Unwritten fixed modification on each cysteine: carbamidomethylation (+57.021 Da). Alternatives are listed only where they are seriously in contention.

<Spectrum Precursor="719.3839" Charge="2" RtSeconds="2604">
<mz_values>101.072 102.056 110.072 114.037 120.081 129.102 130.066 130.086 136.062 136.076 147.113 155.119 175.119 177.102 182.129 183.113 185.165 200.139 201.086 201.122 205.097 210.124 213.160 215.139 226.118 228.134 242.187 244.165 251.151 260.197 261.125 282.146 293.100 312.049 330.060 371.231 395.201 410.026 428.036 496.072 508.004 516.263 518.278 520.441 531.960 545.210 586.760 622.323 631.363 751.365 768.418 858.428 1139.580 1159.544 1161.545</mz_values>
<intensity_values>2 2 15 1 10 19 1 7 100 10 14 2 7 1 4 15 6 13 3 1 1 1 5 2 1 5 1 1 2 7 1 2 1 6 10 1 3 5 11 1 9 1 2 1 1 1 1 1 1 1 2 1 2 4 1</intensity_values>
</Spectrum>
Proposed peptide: QVAEELHLEEIK
Reliability: 99%
Elemental formula: C63H104N16O22 | Matched intensity: 31% | Bonds covered: 7 of 11 | Observed mass: 1436.753 Da | Residues the ladder does not order: Q1-V2, E4-L6
Marked peaks: 101.072 -> a1 | 102.056 -> immonium E | 110.072 -> immonium H | 129.102 -> y1-H2O | 130.086 -> y1-NH3 | 147.113 -> y1 | 200.139 -> a2 | 210.124 -> b2-H2O | 228.134 -> b2 | 242.187 -> y2-H2O | 260.197 -> y2 | 282.146 -> b3-NH3 | 371.231 -> y3-H2O | 395.201 -> b7-H2O 2+ | 516.263 -> b9-H2O 2+ | 518.278 -> y4 | 631.363 -> y5 | 768.418 -> y6 | 1139.580 -> y9 | 1161.545 -> b10-NH3

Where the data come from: Digestion: trypsin.